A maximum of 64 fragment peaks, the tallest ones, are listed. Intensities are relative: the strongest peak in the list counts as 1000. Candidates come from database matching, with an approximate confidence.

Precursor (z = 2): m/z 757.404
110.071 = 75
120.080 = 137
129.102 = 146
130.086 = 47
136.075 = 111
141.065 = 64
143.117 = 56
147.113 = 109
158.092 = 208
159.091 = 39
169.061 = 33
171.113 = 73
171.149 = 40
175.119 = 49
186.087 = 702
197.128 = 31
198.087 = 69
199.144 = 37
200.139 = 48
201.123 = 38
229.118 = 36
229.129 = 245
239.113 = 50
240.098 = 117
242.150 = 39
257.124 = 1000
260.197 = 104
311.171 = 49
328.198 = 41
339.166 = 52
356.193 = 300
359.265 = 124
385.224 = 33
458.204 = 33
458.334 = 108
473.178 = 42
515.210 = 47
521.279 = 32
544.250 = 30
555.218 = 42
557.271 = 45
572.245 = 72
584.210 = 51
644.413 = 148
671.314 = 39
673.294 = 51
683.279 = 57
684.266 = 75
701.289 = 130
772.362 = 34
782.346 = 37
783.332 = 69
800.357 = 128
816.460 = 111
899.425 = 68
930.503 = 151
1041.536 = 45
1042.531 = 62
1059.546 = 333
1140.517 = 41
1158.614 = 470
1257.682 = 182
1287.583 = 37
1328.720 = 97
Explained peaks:
257.124 → b3
186.087 → b2
1158.614 → y10
1059.546 → y9
356.193 → b4
229.129 → a3
158.092 → a2
1257.682 → y11
930.503 → y8
644.413 → y5
129.102 → y1-H2O
359.265 → y3
240.098 → b3-NH3
816.460 → y7
147.113 → y1
458.334 → y4
260.197 → y2
1328.720 → y12
171.113 → internal AV
143.117 → internal AV-CO
339.166 → b4-NH3
239.113 → b3-H2O
130.086 → y1-NH3
1041.536 → y9-H2O
473.178 → internal NGDW
328.198 → a4
171.149 → internal VV-CO
159.091 → immonium W
242.150 → internal AAV
201.123 → internal VE-CO
199.144 → internal VV
229.118 → internal VE
169.061 → b2-NH3
385.224 → internal WVV
458.204 → internal GDWV
Peptide call: NAAVVENGDWVVLK
Conf.: 99%
Modified residues: none; Bond coverage: 11 of 13; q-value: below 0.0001; From protein: Alanine--tRNA ligase (alaS, A0AAD1BIR5)

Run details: This sample is of Prevotella intermedia ATCC 25611 = DSM 20706 origin. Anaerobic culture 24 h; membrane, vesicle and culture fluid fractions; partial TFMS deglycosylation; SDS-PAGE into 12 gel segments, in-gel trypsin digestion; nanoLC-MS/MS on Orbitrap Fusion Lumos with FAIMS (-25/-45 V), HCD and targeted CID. The sample: strain: ATCC 25611; medium: brain-heart infusion and tryptic soy broth with hemin, vitamin K and cysteine; time: 24 h growth. Digestion: trypsin. Mass spectrometer used: Orbitrap Fusion Lumos.